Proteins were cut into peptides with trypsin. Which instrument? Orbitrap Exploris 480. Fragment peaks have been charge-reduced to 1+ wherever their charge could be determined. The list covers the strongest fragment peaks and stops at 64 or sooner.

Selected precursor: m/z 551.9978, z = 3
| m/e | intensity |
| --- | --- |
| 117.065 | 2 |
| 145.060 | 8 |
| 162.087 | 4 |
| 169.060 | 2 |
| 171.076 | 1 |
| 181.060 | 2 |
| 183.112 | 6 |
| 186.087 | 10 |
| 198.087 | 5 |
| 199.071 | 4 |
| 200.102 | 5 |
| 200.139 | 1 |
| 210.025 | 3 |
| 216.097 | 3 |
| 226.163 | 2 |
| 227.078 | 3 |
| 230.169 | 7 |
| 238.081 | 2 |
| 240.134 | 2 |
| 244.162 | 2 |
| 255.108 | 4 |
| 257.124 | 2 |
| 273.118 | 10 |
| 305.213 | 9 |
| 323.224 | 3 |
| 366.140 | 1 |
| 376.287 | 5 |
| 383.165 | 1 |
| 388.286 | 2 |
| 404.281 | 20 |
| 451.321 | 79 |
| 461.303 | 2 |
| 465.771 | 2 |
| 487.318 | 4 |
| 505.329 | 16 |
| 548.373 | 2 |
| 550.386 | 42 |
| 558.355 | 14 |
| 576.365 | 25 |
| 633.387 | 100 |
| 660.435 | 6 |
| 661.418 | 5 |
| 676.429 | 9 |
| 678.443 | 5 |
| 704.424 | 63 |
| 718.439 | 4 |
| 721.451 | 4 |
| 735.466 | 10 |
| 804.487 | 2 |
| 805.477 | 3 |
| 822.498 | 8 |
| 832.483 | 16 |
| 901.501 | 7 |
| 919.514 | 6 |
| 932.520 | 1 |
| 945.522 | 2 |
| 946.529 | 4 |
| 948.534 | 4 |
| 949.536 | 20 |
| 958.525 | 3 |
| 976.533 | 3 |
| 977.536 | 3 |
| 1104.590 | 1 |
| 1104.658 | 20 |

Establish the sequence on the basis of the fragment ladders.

Given a precursor m/z of 551.9978 and a charge of 3+, the neutral mass equals 1652.972 Da.

y ions in order from the C-terminus, measured from water plus a proton (19.018):
y1 451.321: +432.303 = K(+304.21)
y2 550.386: +99.065 = V
y3 678.443: +128.057 = Q
y4 735.466: +57.023 = G
y5 822.498: +87.032 = S
Final y -> MH+: 831.48 = a gap, not read here

b series, read from the N-terminus, beginning at a proton (1.007):
b1 404.281: +403.274 = V with the terminal +304.21
b2 505.329: +101.048 = T
b3 576.365: +71.036 = A
b4 633.387: +57.022 = G
b5 704.424: +71.037 = A
b6 832.483: +128.059 = Q
b7 919.514: +87.031 = S
b8 976.533: +57.019 = G
b9 1104.590: +128.057 = Q
Gap between the last b ion and the whole peptide (MH+, less water): 531.38 = a gap (could be K(+304.21) + V, in either order)

matched_peptide = [+304.2071]-VTAGAQSGQVK[+304.2071]; calculated_mass = 1652.971 Da.

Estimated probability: 99%
Annotated peaks:
ion	m/z
y1+	451.321
y1++	226.163
y2+	550.386
y3+	678.443
y4+	735.466
y5+	822.498
b1+	404.281
b2+	505.329
b3+	576.365
b4+	633.387
b5+	704.424
b6+	832.483
b7+	919.514
b8+	976.533
b9+	1104.590
y3-H2O+	660.435
y3-NH3+	661.418
y4-NH3+	718.439
y5-H2O+	804.487
y5-NH3+	805.477
b2-H2O+	487.318
b3-H2O+	558.355
b7-H2O+	901.501
b8-H2O+	958.525
a1+	376.287
a3+	548.373
a5+	676.429
a8+	948.534
int. SG-CO	117.065
int. SG	145.060
int. GQ	186.087
int. QS-H2O	198.087
int. AQ	200.102
int. QS	216.097
int. QSG-H2O	255.108
int. GAQ	257.124
int. QSG	273.118
whole tag	305.213
b8+ M+1	977.536